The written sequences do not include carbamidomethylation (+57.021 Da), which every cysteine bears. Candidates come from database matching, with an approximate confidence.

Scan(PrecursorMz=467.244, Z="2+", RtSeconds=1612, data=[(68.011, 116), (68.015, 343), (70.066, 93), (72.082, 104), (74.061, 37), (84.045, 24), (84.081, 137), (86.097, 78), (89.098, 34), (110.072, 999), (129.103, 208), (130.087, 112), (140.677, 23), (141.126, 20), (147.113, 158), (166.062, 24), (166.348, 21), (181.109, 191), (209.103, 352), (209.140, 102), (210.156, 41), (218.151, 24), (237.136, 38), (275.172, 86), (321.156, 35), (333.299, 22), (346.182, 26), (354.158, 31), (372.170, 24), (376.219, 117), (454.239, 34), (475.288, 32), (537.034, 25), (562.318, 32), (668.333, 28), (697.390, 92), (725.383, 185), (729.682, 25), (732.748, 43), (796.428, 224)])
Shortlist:
* HAYSVTGAK - firm
PTMs: none
Elemental formula: C41H64N12O13
Theoretical neutral mass: 932.4716 Da
Share of listed intensity explained: 66%
Species: Homo sapiens
Neutral mass: 932.473 Da
Stretches of unproven order: H1-A2
Fragment assignments:
| m/z | ion |
|---|---|
| 147.113 | y1 |
| 218.151 | y2 |
| 275.172 | y3 |
| 376.219 | y4 |
| 475.288 | y5 |
| 562.318 | y6 |
| 725.383 | y7 |
| 209.103 | b2 |
| 372.170 | b3 |
| 129.103 | y1-H2O |
| 130.087 | y1-NH3 |
| 354.158 | b3-H2O |
| 321.156 | b6-H2O^2 |
| 181.109 | a2 |
| 72.082 | Imm-V |
| 74.061 | Imm-T |
| 84.081 | Imm-K-NH3 |
| 110.072 | Imm-H |

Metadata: Organism of origin: Homo sapiens. How were the ions fragmented? By HCD.